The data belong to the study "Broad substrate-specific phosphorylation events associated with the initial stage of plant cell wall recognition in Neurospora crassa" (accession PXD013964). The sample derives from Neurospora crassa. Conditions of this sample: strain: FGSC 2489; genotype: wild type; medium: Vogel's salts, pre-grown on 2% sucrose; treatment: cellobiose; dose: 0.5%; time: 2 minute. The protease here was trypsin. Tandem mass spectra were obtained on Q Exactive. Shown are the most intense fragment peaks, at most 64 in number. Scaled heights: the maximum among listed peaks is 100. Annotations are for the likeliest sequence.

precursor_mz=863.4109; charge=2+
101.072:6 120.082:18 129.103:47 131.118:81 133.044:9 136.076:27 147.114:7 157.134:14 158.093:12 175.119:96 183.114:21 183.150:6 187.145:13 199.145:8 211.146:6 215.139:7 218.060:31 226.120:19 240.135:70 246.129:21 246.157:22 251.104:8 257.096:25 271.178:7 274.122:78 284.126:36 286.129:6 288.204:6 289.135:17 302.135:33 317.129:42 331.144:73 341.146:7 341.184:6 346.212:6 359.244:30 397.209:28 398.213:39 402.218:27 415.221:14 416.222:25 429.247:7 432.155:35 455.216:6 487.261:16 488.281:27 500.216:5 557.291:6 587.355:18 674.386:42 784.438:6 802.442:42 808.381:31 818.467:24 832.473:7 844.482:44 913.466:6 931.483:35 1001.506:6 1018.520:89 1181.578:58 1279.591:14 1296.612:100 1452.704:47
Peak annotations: y1 175.119, y2 246.157, y3 359.244, y4 488.281, y5 587.355, y6 674.386, y7 802.442, y8 931.483, y9 1018.520, y10 1181.578, y11 1296.612, y13 1452.704, b2 274.122, b3 331.144, y1-NH3 158.093, y7-H2O 784.438, y8-H2O 913.466, y9-NH3 1001.506, y11-NH3 1279.591, a2 246.129, internal C(cam)G 218.060, internal YS 251.104, internal C(cam)GV 317.129, internal C(cam)GVD 432.155, immonium Q 101.072, immonium C(cam) 133.044, immonium Y 136.076
Proposed peptide: LC(cam)GVDYSEQSVELAR (confident)
Mods: carbamidomethylation on C2
Theoretical neutral mass: 1724.8039 Da
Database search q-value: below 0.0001
Protein: Protein-lysine N-methyltransferase EFM4 (EFM4, Q7RWU0)
Location: 110-124
Organism: Neurospora crassa
Residues the ladder does not order: L1-C2